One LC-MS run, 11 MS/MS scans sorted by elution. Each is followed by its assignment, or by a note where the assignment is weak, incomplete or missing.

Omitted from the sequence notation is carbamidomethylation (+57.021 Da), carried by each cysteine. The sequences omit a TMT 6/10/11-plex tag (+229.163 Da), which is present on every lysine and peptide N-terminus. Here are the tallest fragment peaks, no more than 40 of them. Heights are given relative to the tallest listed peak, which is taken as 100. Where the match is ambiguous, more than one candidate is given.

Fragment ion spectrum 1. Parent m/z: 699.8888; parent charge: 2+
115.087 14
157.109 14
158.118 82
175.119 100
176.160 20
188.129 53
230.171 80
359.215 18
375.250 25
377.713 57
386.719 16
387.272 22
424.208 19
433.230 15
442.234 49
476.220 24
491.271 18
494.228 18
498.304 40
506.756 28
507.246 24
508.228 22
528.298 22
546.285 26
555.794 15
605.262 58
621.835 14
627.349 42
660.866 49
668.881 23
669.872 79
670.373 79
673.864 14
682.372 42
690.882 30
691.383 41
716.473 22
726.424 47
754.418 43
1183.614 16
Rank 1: EKEEVIR with a calcium ion in place of two protons (+37.947 Da) (unlocalised) (highly likely, 90%)
Taxon: Mus musculus | Precursor neutral mass: 1397.763 Da
Explained peaks: y1-H2O = 157.109 | y1 = 175.119 | tag ion = 230.171 | y3 = 387.272 | y4-H2O = 498.304 | b4^2 = 506.756 | y5-H2O = 627.349 | precursor-H2O^2 = 690.882 | precursor-NH3^2 = 691.383 | a2 = 726.424 | b2 = 754.418

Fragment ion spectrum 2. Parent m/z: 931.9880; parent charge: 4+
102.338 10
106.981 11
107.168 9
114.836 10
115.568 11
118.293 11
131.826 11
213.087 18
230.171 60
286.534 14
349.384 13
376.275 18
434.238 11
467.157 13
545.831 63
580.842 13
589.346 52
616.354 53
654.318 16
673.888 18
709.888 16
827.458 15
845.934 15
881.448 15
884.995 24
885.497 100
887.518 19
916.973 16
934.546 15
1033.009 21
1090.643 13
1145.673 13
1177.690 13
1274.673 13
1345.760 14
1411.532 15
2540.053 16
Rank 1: KLSSSESPAPDTGSSAASGEADTSRPGTQQK via the M+3 peak (highly likely, 90%)
Calculated monoisotopic mass: 3720.9011 Da | Bonds covered: 9 of 30 | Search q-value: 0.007 | Taxon: Mus musculus | Precursor neutral mass: 3723.923 Da (M+3 peak) | Order not shown by the fragments: K1-E6, P8-A9, P10-S15, S18-D22, T23-R25, P26-Q30
Explained peaks: tag ion = 230.171 | y1 = 376.275 | b6^2 = 545.831 | b7^2 = 589.346 | y9^2 = 616.354 | y14^2 = 845.934 | y15^2 = 881.448 | y6 = 887.518 | y16^2 = 916.973 | b6 = 1090.643 | b7 = 1177.690 | b9 = 1345.760

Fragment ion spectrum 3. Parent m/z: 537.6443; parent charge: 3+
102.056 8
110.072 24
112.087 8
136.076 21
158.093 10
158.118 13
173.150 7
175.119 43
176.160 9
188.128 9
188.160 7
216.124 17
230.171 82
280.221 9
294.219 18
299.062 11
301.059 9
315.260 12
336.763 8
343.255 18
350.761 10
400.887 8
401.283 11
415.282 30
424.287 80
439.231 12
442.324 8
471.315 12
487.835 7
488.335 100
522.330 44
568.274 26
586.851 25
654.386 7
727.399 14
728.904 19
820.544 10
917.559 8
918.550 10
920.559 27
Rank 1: IVKQ[Deamidated]DEYTR (highly likely, 95%)
Calculated monoisotopic mass: 1609.9081 Da | Precursor error: +1.8 ppm | Bonds covered: 5 of 8 | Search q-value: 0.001 | Taxon: Mus musculus | Precursor neutral mass: 1609.911 Da | Order not shown by the fragments: K3-D5, Y7-T8
Explained peaks: immonium E = 102.056 | immonium R-NH3 = 112.087 | immonium Y = 136.076 | y1-NH3 = 158.093 | y1 = 175.119 | tag ion = 230.171 | a1 = 315.260 | b1 = 343.255 | y3 = 439.231 | b2 = 442.324 | b5^2 = 522.330 | y4 = 568.274 | b6^2 = 586.851

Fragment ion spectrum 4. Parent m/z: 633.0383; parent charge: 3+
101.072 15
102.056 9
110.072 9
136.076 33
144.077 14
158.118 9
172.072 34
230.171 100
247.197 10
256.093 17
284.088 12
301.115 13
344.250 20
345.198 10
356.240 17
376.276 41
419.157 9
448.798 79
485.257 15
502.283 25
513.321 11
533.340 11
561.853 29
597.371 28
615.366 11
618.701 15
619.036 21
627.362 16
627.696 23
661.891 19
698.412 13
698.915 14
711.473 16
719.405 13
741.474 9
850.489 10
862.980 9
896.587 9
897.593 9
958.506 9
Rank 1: R[Deamidated]DLQEEPAPVRK (about even, 40%)
Precursor neutral mass: 1896.093 Da
Explained peaks: immonium Q = 101.072 | immonium E = 102.056 | tag ion = 230.171 | y4-NH3^2 = 356.240 | y1 = 376.276 | y6^2 = 448.798 | b2-NH3 = 485.257 | b2 = 502.283 | y7^2 = 513.321 | b3 = 615.366 | precursor-NH3^3 = 627.362 | precursor-NH3^3 iso1 = 627.696 | y10^2 = 698.412 | y10^2 iso1 = 698.915 | y4-NH3 = 711.473 | y6 = 896.587 | y6 iso1 = 897.593

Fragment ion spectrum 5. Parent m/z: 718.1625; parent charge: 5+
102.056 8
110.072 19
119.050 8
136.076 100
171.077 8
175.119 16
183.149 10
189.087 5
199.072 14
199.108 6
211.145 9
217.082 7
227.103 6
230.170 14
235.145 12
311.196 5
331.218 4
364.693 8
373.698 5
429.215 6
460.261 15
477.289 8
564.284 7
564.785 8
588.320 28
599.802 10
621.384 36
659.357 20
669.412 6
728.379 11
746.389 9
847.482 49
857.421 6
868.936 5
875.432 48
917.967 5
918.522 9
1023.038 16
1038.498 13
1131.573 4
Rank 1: TEQASEYVTSSEPIVHREEEHAPEPIVHR via the M+1 peak (about even, 40%)
Precursor neutral mass: 3585.776 Da (M+1 peak)
Explained peaks: immonium E = 102.056 | immonium H = 110.072 | immonium Y = 136.076 | int(TS-H2O) = 171.077 | y1 = 175.119 | int(PI-CO) = 183.149 | int(TS) = 189.087 | int(SE-H2O) = 199.072 | int(EP-CO) = 199.108 | int(PI) = 211.145 | int(SE) = 217.082 | int(EP) = 227.103 | tag ion = 230.170 | y5^2 = 311.196 | b1 = 331.218 | b2 = 460.261 | b3 = 588.320 | y5 = 621.384 | b4 = 659.357 | b5-H2O = 728.379 | b5 = 746.389 | y7 = 847.482 | b6-H2O = 857.421 | b6 = 875.432 | y15^2 = 917.967 | y8 = 918.522 | y17^2 = 1023.038 | b7 = 1038.498

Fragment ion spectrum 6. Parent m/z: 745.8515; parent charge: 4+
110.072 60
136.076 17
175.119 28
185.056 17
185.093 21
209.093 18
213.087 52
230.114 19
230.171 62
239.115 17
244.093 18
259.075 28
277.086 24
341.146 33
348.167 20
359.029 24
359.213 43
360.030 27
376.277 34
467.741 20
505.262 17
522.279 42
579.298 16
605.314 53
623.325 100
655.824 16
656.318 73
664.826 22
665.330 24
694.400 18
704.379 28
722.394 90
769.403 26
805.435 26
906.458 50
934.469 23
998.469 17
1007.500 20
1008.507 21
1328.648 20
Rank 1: EYTVM[Oxidation]EPDQDGAAPSHTHIYQW[Trp->Kynurenin]R (highly likely, 85%)
Calculated monoisotopic mass: 2979.3660 Da | Precursor error: +3.6 ppm | Bonds covered: 11 of 22 | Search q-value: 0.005 | Taxon: Mus musculus | Precursor neutral mass: 2979.377 Da | Order not shown by the fragments: M5-E6, P7-A13, P14-H16, Y20-W22
Explained peaks: immonium H = 110.072 | immonium Y = 136.076 | y1 = 175.119 | int(PS) = 185.093 | int(PD) = 213.087 | tag ion = 230.171 | int(HT) = 239.115 | int(DQ) = 244.093 | int(M[Oxidation]E-H2O) = 259.075 | int(M[Oxidation]E) = 277.086 | int(PDQ) = 341.146 | y2-NH3 = 348.167 | b1 = 359.213 | b2 = 522.279 | b3-H2O = 605.314 | b3 = 623.325 | y10-H2O^2 = 655.824 | y4 = 656.318 | y10^2 = 664.826 | y10^2 iso1 = 665.330 | a4 = 694.400 | b4-H2O = 704.379 | b4 = 722.394 | y5 = 769.403 | b5-CH4SO = 805.435 | y6 = 906.458 | b6-CH4SO = 934.469 | b6 = 998.469 | y7 = 1007.500 | y7 iso1 = 1008.507 | y10 = 1328.648

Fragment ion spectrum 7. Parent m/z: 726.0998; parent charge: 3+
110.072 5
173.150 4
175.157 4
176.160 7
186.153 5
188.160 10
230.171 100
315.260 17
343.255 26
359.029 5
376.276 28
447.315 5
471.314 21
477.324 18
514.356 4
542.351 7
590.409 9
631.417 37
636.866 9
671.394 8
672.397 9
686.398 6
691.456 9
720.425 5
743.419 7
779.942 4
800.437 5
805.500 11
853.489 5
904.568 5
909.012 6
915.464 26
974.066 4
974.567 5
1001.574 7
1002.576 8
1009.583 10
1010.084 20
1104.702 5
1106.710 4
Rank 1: LQAEEDKVNTLTK (almost certain, 99%)
Calculated monoisotopic mass: 2175.2719 Da | Precursor error: +2.6 ppm | Bonds covered: 12 of 12 | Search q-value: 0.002 | Precursor neutral mass: 2175.278 Da | Order not shown by the fragments: none
Explained peaks: tag ion = 230.171 | a1 = 315.260 | b1 = 343.255 | y1 = 376.276 | b2 = 471.314 | y2 = 477.324 | a3 = 514.356 | b3 = 542.351 | y3 = 590.409 | y7^2 = 631.417 | b7^2 = 636.866 | b4 = 671.394 | b8^2 = 686.398 | y4 = 691.456 | precursor-NH3^3 = 720.425 | b9^2 = 743.419 | b5 = 800.437 | y5 = 805.500 | y11^2 = 853.489 | y6 = 904.568 | y12-NH3^2 = 909.012 | b6 = 915.464

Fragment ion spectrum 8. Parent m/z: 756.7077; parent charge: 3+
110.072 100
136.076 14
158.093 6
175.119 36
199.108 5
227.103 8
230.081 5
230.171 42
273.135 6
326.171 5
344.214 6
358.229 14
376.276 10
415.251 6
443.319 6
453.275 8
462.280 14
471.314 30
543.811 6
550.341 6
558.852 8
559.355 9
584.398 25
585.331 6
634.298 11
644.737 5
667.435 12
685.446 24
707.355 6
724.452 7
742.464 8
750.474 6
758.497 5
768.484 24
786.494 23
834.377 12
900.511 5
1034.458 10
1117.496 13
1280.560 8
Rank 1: GALLTTHYM[Oxidation]AEAEALCDR via the M+1 peak (almost certain, 99%)
Calculated monoisotopic mass: 2266.0925 Da | Bonds covered: 11 of 17 | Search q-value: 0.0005 | Taxon: Mus musculus | Precursor neutral mass: 2267.101 Da (M+1 peak) | Order not shown by the fragments: G1-A2, A10-E11, A12-E13, A14-D17
Explained peaks: immonium H = 110.072 | immonium Y = 136.076 | y1-NH3 = 158.093 | y1 = 175.119 | tag ion = 230.171 | b2 = 358.229 | a3 = 443.319 | b7-H2O^2 = 453.275 | b7^2 = 462.280 | b3 = 471.314 | b8^2 = 543.811 | b4 = 584.398 | y5 = 634.298 | b5-H2O = 667.435 | b5 = 685.446 | a6 = 758.497 | b6-H2O = 768.484 | b6 = 786.494 | y7 = 834.377 | y9 = 1034.458 | y10-CH4SO = 1117.496 | y11-CH4SO = 1280.560

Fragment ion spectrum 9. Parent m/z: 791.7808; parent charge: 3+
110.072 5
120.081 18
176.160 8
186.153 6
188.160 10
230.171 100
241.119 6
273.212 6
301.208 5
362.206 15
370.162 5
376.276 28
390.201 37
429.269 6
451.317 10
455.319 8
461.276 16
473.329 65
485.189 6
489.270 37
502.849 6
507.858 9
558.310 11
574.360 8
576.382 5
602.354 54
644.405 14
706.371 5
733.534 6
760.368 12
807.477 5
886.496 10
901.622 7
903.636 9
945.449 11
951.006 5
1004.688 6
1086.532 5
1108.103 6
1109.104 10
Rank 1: CVLPE[Methyl]EDSGELAKPK (about even, 40%); else CVLPEE[Methyl]DSGELAKPK (about even, 40%); else CVLPEED[Methyl]SGELAKPK (less likely, 10%)
Taxon: Mus musculus | Precursor neutral mass: 2372.321 Da
Explained peaks, assuming the first: tag ion = 230.171 | int(PE[Methyl]) = 241.119 | a1 = 362.206 | int(PE[Methyl]E) = 370.162 | y1 = 376.276 | b1 = 390.201 | y4^2 = 451.317 | y2-H2O = 455.319 | a2 = 461.276 | y2 = 473.329 | int(PE[Methyl]ED) = 485.189 | b2 = 489.270 | y5^2 = 507.858 | a3 = 574.360 | b3 = 602.354 | y8^2 = 644.405 | y12^2 = 886.496 | y4 = 901.622 | b13^2 = 951.006 | b7 = 1086.532

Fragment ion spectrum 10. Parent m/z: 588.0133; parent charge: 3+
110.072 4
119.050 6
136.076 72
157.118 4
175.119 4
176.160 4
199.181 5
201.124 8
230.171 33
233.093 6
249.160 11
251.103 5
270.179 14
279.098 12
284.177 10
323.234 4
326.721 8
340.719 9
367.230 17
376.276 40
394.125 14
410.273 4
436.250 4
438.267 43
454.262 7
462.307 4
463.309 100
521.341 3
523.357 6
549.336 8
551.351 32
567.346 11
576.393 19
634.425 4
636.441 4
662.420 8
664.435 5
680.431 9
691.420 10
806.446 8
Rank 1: no peptide assigned
Precursor neutral mass: 1761.018 Da

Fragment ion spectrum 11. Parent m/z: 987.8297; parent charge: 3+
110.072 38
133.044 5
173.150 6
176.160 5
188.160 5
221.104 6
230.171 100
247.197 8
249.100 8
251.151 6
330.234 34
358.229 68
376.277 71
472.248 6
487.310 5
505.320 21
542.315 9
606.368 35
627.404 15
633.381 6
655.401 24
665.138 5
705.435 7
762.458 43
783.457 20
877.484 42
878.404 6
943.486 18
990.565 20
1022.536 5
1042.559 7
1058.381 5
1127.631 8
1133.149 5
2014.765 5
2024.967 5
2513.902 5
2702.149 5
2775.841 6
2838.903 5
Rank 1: QPSIQCVCM[Oxidation]NLQEHLN[Deamidated]GVTEK via the M+1 peak (highly likely, 90%)
Calculated monoisotopic mass: 2959.4607 Da | Bonds covered: 14 of 20 | Taxon: Mus musculus | Precursor neutral mass: 2960.467 Da (M+1 peak) | Order not shown by the fragments: P2-S3, C8-E13
Explained peaks: immonium H = 110.072 | immonium C(cam) = 133.044 | tag ion = 230.171 | int(HL) = 251.151 | a1 = 330.234 | b1 = 358.229 | y1 = 376.277 | y2-H2O = 487.310 | y2 = 505.320 | b3 = 542.315 | y3 = 606.368 | a4 = 627.404 | b4 = 655.401 | y4 = 705.435 | y5 = 762.458 | b5 = 783.457 | y6 = 877.484 | b6 = 943.486 | y7 = 990.565 | b7 = 1042.559 | y8 = 1127.631

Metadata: Organism of origin: Mus musculus. Recorded for this sample: strain: C57BL/6 background; material: tibialis anterior muscle; health: mixed: healthy and Duchenne muscular dystrophy models; time: 80 weeks of age; multiplexed genotypes: wild type, mdx, mdx52 (3 mice each); fraction: IEF fraction 66. Protein cleavage by trypsin. Tandem mass spectra were obtained on Q Exactive by means of HCD fragmentation.